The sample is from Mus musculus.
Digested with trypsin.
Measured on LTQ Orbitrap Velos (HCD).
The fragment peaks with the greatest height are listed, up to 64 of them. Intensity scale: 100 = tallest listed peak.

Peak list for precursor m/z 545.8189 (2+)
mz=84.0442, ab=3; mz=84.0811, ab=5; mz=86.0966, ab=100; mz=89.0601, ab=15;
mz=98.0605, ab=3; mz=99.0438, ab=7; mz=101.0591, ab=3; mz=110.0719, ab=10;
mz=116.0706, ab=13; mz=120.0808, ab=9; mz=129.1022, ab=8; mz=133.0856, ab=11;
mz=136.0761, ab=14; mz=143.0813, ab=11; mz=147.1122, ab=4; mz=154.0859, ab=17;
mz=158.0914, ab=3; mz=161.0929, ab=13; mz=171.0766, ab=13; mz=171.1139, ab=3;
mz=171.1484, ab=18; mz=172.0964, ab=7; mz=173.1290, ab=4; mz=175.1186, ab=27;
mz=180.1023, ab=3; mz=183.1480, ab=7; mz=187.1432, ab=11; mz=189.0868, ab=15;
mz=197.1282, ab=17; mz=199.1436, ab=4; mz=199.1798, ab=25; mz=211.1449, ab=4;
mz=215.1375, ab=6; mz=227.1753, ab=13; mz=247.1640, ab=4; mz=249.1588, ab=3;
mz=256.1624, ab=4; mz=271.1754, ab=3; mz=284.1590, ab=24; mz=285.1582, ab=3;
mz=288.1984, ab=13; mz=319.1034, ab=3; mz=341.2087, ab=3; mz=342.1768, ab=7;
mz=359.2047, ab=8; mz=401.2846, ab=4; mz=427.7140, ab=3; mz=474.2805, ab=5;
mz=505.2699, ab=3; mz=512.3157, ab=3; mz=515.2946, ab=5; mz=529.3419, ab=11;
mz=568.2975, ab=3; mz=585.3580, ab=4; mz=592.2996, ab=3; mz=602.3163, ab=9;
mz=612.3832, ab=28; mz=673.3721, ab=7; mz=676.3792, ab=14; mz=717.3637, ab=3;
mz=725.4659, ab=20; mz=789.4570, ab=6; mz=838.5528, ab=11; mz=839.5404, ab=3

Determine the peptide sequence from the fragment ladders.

A neutral mass of 1089.623 Da follows from the precursor at m/z 545.8189 with charge 2+.

y series read C-terminus first; origin at water plus a proton (19.018):
y1 175.1186: +156.1008 = R
y2 288.1984: +113.0798 = L/I
y3 401.2846: +113.0862 = L/I
y4 529.3419: +128.0573 = Q
y5 676.3792: +147.0373 = M(+15.99)
y6 789.4570: +113.0778 = L/I
From the final y ion to the whole peptide (MH+): 301.17 = residues left unassigned

Combined: {301.17}LM[+15.9949]QLLR. These steps give only the mass of each gap. Mass does not tell L from I, so L stands for either.

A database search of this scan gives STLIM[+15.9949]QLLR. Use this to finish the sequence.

Gap 301.17 -> STL (301.164)
Its calculated mass is 1089.622 Da, and the precursor gives 1089.623.

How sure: high, 99%
Peak identities:
- y1, 175.1186
- y2, 288.1984
- y3, 401.2846
- y4, 529.3419
- y5, 676.3792
- y6, 789.4570
- b2, 189.0868
- y1-NH3, 158.0914
- y2-NH3, 271.1754
- y4-NH3, 512.3157
- y5-CH4SO, 612.3832
- y6-CH4SO, 725.4659
- b2-H2O, 171.0766
- b3-H2O, 284.1590
- a2, 161.0929
- imm. Q-NH3, 84.0442
- imm. L/I, 86.0966